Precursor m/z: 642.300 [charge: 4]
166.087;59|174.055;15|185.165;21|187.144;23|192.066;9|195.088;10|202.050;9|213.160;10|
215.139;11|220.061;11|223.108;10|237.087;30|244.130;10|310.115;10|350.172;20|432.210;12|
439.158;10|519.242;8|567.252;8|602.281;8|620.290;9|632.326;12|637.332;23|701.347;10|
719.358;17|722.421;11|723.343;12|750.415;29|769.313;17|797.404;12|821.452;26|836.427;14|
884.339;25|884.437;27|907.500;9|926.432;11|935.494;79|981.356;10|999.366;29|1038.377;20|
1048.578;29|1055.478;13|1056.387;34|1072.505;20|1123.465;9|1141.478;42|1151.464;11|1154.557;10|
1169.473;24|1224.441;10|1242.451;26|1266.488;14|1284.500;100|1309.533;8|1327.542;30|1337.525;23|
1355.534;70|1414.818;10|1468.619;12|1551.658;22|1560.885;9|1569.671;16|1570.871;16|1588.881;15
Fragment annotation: y(1) at 166.087, internal IT-CO at 187.144, b(2) at 195.088, internal IT at 215.139, internal DK at 244.130, b(3) at 310.115, internal STDK at 432.210, b(4) at 439.158, b(5) at 567.252, b(7) at 769.313, y(7) at 797.404, b(8) at 884.339, y(8) at 884.437, b(9)-H2O at 981.356, b(9) at 999.366, b(10)-H2O at 1038.377, b(10) at 1056.387, a(11) at 1141.478, b(11)-H2O at 1151.464, b(11) at 1169.473, b(12)-H2O at 1266.488, b(12) at 1284.500, a(13) at 1327.542, b(13)-H2O at 1337.525, b(13) at 1355.534, b(14) at 1468.619, b(15)-H2O at 1551.658, b(15) at 1569.671
Peptide: HGDEKSDDDGIDAITISTDKSTVF
Confidence: 99%
Calculated mass: 2565.1718 Da | Intensity explained: 54% | Organism: Caenorhabditis elegans

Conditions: Taxonomy: Caenorhabditis elegans. Recorded for this sample: strain: syp-4::ha(ie29); gfp::cosa-1(meIs8); genotype: HA-tagged SYP-4, GFP-tagged COSA-1; material: meiotic nuclei from germline; time: young adult (48 hours after L1); medium: peptone-enriched nematode growth medium with E. coli OP50; treatment: bait: anti-HA antibody (SYP-4::HA); extract: anti-HA immunoprecipitation, in-gel digestion. The peptides result from digestion with chymotrypsin.